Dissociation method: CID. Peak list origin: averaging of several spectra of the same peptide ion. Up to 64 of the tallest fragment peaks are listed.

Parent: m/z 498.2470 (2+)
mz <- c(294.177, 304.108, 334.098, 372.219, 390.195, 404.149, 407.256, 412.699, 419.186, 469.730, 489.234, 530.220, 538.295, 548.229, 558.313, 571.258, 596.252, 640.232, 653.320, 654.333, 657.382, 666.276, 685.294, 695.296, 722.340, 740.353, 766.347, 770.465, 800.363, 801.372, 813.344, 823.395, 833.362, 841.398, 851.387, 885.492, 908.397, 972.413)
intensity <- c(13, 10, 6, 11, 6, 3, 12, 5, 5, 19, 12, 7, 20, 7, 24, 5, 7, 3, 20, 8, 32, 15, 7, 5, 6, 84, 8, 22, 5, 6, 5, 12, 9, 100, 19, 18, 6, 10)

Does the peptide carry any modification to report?
Nope.

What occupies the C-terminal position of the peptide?
Lysine (K)

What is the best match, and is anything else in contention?
GPTSDMLFK
Match confidence: 99%
Alternative assignments: -

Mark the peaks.
294.177 [y2] | 304.108 [int TSD] | 334.098 [int SDM] | 407.256 [y3] | 469.730 [y8(2+)] | 489.234 [precursor-H2O(2+)] | 538.295 [y4] | 653.320 [y5] | 654.333 [y5 M+1] | 722.340 [y6-H2O] | 740.353 [y6] | 823.395 [y7-H2O] | 841.398 [y7]